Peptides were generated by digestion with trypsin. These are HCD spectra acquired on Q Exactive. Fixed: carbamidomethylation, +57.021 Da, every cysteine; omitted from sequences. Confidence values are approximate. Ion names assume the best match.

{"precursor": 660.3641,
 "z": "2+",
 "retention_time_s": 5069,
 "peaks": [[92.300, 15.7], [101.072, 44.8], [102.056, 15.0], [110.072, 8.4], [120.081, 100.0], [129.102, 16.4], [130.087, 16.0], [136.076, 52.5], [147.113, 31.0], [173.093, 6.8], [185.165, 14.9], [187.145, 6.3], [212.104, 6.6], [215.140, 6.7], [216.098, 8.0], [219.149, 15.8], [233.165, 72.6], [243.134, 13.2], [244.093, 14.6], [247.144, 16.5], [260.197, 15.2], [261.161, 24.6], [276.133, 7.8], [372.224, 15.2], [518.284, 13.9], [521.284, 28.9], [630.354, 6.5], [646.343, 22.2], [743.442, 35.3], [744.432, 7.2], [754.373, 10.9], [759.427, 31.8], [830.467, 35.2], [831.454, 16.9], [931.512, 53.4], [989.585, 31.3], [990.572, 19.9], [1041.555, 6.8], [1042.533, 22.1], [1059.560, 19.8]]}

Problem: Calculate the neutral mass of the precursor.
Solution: The value is 1318.714 Da, the product of (m/z − 1.00728) and 2.

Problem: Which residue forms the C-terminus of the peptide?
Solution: K, that is, lysine.

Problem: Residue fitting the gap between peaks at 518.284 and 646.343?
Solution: The residue mass of glutamine (Q) is 128.059, which matches the gap of 128.059.

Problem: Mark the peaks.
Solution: y(1) at 147.113, y(2) at 260.197, y(4) at 518.284, y(5) at 646.343, y(6) at 759.427, y(7) at 830.467, y(8) at 931.512, b(2) at 261.161, y(1)-H2O at 129.102, y(1)-NH3 at 130.087, y(9)-H2O at 1041.555, y(9)-H2O(2+) at 521.284, a(2) at 233.165, internal TA at 173.093, internal EI-CO at 215.140, internal EI at 243.134, internal FQ at 276.133, immonium Q at 101.072, immonium E at 102.056, immonium F at 120.081

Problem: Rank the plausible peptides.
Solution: LFQTALQEEIK
Estimated confidence: 99%